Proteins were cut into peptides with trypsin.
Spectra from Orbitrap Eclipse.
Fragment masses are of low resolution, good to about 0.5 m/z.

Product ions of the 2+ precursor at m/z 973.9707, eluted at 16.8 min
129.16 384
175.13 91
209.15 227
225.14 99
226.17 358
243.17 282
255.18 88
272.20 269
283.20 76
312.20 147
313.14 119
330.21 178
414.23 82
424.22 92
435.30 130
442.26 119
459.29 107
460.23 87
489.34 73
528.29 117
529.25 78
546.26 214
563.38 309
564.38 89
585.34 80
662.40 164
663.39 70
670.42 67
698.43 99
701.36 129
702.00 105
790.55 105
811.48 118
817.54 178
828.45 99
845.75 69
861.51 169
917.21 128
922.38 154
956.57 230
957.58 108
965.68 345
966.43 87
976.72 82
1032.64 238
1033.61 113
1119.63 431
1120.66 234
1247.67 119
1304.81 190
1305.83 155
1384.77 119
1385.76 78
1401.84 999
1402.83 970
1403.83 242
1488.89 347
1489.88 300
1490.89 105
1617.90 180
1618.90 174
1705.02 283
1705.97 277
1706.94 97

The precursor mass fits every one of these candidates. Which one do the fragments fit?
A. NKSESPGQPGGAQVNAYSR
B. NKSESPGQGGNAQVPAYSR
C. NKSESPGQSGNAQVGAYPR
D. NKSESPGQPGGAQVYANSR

Choice C, NKSESPGQSGNAQVGAYPR.

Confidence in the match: secure
Assigned peaks: y14 1401.84 | y14 isotope 1402.83 | y11 1119.63 | b2-NH3 226.17 | y15 1488.89 | y5 563.38 | y15 isotope 1489.88 | y17 1705.02 | b2 243.17 | y17 isotope 1705.97 | y2 272.20 | y10 1032.64 | y11 isotope 1120.66 | b5 546.26 | y13 1304.81 | y16 1617.90 | b3 330.21 | y16 isotope 1618.90 | y8 861.51 | y6 662.40 | y13 isotope 1305.83 | b3-H2O 312.20 | y3 435.30 | y14++ 701.36 | y18++ 917.21 | y12 1247.67 | b14 1384.77 | b4-NH3 442.26 | b8-NH3 811.48 | b5-H2O 528.29 | y10 isotope 1033.61 | b4 459.29 | y7 790.55 | b8 828.45 | b2-H2O 225.14 | y1 175.13 | y5 isotope 564.38 | y2-NH3 255.18 | b14 isotope 1385.76 | y4-NH3 489.34 | y6 isotope 663.39